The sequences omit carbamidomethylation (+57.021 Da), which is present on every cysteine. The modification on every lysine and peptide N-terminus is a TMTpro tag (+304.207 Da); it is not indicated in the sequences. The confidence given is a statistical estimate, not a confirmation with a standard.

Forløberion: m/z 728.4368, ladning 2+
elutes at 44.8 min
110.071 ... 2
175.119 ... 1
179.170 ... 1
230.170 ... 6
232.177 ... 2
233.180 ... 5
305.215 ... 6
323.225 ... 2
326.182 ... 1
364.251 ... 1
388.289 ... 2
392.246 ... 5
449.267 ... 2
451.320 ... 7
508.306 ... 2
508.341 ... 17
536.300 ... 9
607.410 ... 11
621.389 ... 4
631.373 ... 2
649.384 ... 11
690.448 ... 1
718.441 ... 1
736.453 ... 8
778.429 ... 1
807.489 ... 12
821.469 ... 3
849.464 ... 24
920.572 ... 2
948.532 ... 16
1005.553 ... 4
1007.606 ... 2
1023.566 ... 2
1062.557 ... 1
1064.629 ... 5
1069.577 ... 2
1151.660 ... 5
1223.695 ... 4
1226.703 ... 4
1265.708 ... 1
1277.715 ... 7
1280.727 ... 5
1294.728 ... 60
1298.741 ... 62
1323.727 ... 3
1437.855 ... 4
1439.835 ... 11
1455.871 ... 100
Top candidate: SGSIAEVGK
Probability correct: 99%
Modified residues: only the fixed ones
Molecular formula: C51[13C]14H112N12[15N]4O20
Monoisotopic mass: 1454.8590 Da
Error: +0.0 ppm
Explained intensity: 56%
Cleavages seen: 8 of 8
Protein match: Glycogen debranching enzyme (Agl, A6HVA9)
Location: 978-986
Organism: Rattus norvegicus
Measured neutral mass: 1454.859 Da
Identified fragments: 1455.87: prec+ | 849.46: b6+ | 508.34: y2+ | 948.53: b7+ | 807.49: y5+ | 607.41: y3+ | 649.38: b4+ | 536.30: b3+ | 736.45: y4+ | 451.32: y1+ | 305.22: whole tag | 1064.63: y8+ | 392.25: b1+ | 621.39: a4+ | 1005.55: b8+ | 821.47: a6+ | 920.57: y6+ | 449.27: b2+ | 1007.61: y7+ | 631.37: b4-H2O+ | 508.31: a3+ | 364.25: a1+ | 718.44: y4-H2O+

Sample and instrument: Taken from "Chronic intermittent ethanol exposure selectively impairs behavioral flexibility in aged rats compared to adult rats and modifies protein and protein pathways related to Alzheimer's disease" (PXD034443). Sample organism: Rattus norvegicus. The sample: material: hippocampus; time: aged (70 weeks old at start); tmt mix: ethanol gavage and water gavage rats; fraction: 3. Proteolysis: trypsin. Acquired on Q Exactive HF.